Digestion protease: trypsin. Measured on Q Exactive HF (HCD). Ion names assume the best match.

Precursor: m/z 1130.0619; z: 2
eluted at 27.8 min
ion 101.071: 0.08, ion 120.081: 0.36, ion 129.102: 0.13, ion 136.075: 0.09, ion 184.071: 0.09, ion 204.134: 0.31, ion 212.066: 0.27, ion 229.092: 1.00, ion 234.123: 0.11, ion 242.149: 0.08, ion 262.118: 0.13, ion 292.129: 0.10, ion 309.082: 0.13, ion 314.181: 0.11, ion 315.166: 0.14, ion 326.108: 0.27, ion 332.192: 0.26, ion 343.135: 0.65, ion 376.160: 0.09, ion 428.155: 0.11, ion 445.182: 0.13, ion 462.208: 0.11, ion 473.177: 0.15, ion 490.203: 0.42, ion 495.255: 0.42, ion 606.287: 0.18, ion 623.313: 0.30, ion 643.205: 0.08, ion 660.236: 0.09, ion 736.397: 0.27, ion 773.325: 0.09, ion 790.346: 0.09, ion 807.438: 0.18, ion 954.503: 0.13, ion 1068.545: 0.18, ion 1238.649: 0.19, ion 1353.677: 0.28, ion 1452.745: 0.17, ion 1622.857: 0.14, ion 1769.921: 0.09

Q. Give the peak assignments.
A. 229.09 b2, 343.14 b3, 495.26 y4, 490.20 b4, 120.08 immonium F, 204.13 y2, 623.31 y5, 1353.68 y12, 326.11 b3-17, 736.40 y6, 212.07 b2-17, 332.19 y3, 1238.65 y11, 807.44 y7, 606.29 y5-17, 1068.55 y9, 1452.75 y13, 473.18 b4-17, 315.17 y3-17, 1622.86 y15, 262.12 int(NF), 129.10 y1-18, 954.50 y8, 462.21 a4, 234.12 int(NF-28), 314.18 y3-18, 292.13 int(QY), 136.08 immonium Y, 1769.92 y16, 376.16 int(NNF), 790.35 b7-17, 242.15 int(LQ), 101.07 immonium Q

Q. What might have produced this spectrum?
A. NNNFFGLVDGLNFALQYQGK (0.99)